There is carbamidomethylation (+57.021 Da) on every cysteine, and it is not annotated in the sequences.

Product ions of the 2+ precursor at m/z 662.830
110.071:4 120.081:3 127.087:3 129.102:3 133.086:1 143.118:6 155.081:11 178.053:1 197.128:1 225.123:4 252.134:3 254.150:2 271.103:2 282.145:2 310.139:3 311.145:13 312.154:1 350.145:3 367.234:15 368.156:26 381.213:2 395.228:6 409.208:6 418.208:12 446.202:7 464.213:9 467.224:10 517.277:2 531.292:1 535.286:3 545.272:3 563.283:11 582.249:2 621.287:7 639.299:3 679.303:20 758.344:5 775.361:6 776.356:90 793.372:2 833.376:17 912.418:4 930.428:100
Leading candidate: [-17.0265]-QLGLPGPPDVPDH
Est. probability: 99%
Not ruled out: none found
PTMs: cyclisation to pyroglutamate on the N-terminus
Chemical formula: C60H89N15O19
Share of listed intensity explained: 84%
Bonds covered: 10 of 12
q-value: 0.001
Protein: Inter-alpha-trypsin inhibitor heavy chain H4 (ITIH4, Q14624)
Position in protein: 669-681
Neutral mass: 1323.645 Da
Order not shown by the fragments: Q1-L2, D12-H13
Marked peaks: y2 at 271.103, y3 at 368.156, y4 at 467.224, y5 at 582.249, y6 at 679.303, y7 at 776.356, y8 at 833.376, y9 at 930.428, b2 at 225.123, b3 at 282.145, b4 at 395.228, y3-H2O at 350.145, y7-H2O at 758.344, y9-H2O at 912.418, b6-H2O at 531.292, a2 at 197.128, a3 at 254.150, a4 at 367.234, PG-CO internal at 127.087, PG internal at 155.081, PGP internal at 252.134, PPD internal at 310.139, PDV internal at 312.154, PPDV internal at 409.208, PGPPD internal at 464.213, PGPPDV internal at 563.283, PPDVPD internal at 621.287, imm H at 110.071

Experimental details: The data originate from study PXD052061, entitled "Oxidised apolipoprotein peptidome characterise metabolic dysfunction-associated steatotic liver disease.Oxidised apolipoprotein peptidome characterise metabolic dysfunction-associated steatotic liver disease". Organism(s): Homo sapiens. Serum from patients with biopsy-confirmed metabolic dysfunction-associated steatotic liver disease (MASLD) and matched healthy controls was profiled by untargeted low molecular weight proteomics and peptidomics. The goal was to find circulating peptides, especially oxidised apolipoprotein fragments, that distinguish MASLD from controls and relate to disease stage and metabolic features. The sample: material: serum. The peptides were analyzed without enzymatic digestion. Recorded on Q Exactive.